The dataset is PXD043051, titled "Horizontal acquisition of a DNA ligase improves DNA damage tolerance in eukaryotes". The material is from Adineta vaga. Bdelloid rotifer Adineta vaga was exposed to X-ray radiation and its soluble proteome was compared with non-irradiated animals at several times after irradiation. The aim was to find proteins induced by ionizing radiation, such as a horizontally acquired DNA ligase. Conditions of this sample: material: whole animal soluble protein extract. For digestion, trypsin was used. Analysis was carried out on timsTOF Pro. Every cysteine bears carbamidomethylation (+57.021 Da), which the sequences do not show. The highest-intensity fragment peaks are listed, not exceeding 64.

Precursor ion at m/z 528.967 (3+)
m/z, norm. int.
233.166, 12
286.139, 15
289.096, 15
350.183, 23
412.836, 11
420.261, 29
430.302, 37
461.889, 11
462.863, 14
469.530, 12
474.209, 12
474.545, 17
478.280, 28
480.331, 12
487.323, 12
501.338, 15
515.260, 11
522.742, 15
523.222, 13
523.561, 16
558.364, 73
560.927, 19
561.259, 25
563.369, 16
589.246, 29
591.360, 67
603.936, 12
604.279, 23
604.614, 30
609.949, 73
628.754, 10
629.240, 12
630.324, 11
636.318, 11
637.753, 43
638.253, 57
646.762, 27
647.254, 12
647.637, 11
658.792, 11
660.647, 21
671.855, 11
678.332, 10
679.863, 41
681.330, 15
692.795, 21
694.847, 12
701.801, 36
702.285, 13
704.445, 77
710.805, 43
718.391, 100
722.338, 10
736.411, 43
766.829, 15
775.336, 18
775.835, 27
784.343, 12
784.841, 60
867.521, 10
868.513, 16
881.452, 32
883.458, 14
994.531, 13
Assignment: ILVHQIYCGAIIGK (firm, 99%)
Chemical formula: C73H121N19O18S
Theoretical neutral mass: 1583.8858 Da
Matched intensity: 37%
Backbone bonds with an ion: 9 of 13
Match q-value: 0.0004
Residues the ladder does not order: H4-Q5, I11-K14
Assigned peaks: 289.096 [CGA internal] | 430.302 [y(4)] | 478.280 [LVHQ internal] | 501.338 [y(5)] | 558.364 [y(6)] | 563.369 [a(5)] | 591.360 [b(5)] | 630.324 [y(11)++] | 679.863 [y(12)++] | 704.445 [b(6)] | 718.391 [y(7)] | 736.411 [y(13)++] | 867.521 [b(7)] | 881.452 [y(8)] | 994.531 [y(9)]